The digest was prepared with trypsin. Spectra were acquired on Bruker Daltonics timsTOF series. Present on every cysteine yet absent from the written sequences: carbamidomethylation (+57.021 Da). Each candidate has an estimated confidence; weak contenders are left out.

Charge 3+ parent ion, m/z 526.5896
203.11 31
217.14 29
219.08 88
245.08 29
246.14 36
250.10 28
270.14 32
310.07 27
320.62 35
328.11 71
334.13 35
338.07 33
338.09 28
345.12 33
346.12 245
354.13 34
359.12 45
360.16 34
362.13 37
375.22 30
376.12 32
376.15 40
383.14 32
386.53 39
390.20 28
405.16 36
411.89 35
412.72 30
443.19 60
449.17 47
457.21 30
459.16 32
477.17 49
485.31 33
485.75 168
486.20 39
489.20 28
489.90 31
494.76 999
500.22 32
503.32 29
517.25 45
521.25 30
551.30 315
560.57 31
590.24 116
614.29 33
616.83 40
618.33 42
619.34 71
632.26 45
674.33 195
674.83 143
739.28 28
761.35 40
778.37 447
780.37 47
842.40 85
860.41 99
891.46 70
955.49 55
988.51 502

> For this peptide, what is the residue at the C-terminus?
Lysine, i.e. K.

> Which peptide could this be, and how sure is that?
TEDMLPICDKLDK, probability 99%

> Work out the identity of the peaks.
{"y3": 375.22, "y4": 503.32, "y5": 618.33, "y6": 778.37, "y7": 891.46, "y8": 988.51, "y8(2+)": 494.76, "y9(2+)": 551.30, "y10(2+)": 616.83, "y11(2+)": 674.33, "b3": 346.12, "b4": 477.17, "b5": 590.24, "y4-18": 485.31, "y6-17": 761.35, "y8-18(2+)": 485.75, "b3-18": 328.11, "b4-18": 459.16, "a2": 203.11, "a4": 449.17, "int. ED": 245.08, "int. EDM": 376.12, "int. DMLP": 457.21, "int. PICD": 486.20, "int. ICDK": 517.25}

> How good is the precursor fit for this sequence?
By calculation the m/z is 526.5898, which means an error of -0.4 ppm.

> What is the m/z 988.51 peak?
For m/z 988.51, the assignment is y8: the last 8 residues (PICDKLDK), charge 1+.

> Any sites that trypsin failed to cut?
1 missed, following K10.

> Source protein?
Oxaloacetate decarboxylase subunit alpha (oadA, A0A2Z4RP85), residues 26 to 38 (other genes whose proteins hold it: 8).